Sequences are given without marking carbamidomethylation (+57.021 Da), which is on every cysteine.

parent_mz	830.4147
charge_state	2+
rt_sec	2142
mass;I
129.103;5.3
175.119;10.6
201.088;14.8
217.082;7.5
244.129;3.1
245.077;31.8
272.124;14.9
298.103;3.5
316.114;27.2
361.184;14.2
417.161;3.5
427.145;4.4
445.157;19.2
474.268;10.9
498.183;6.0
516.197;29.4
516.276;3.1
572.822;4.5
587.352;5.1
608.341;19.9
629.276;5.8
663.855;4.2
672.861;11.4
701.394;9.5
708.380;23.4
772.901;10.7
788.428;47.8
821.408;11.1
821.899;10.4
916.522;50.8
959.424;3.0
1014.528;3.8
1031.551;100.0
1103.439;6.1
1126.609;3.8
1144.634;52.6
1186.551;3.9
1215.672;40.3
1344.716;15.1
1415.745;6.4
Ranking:
* DEAEAIDKSNIIGER (prob. 99%)
Molecular formula: C68H114N20O28; Theoretical neutral mass: 1658.8111 Da; Share of listed intensity explained: 98%; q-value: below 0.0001; Source protein: Histone chaperone domain-containing protein (SMACR_04537, A0A8S8ZJ92); Location: 67-81; Neutral mass: 1658.815 Da; Order taken from the database: G13-E14
Peak assignments:
y1 175.119
int. EA 201.088
a2 217.082
int. DK 244.129
b2 245.077
int. AEA 272.124
b3-H2O 298.103
b3 316.114
y3 361.184
a4 417.161
b4-H2O 427.145
b4 445.157
y4 474.268
b5-H2O 498.183
b5 516.197
y9++ 516.276
y10++ 572.822
y5 587.352
y11++ 608.341
b6 629.276
y12-H2O++ 663.855
y12++ 672.861
y6 701.394
y13++ 708.380
y14++ 772.901
y7 788.428
precursor-H2O++ 821.408
precursor-NH3++ 821.899
y8 916.522
b9 959.424
y9-NH3 1014.528
y9 1031.551
y10 1144.634
b11 1186.551
y11 1215.672
y12 1344.716
y13 1415.745

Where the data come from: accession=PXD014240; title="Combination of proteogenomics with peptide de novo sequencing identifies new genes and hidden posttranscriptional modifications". The biological material was derived from Sordaria macrospora. Conditions of this sample: strain: R19027 (wild type); genotype: wild type; genome: PRJNA391581; material: mycelium; time: 7 days; medium: BMM liquid medium; method: trypsin digestion, pH 8. Peptides were generated by digestion with trypsin.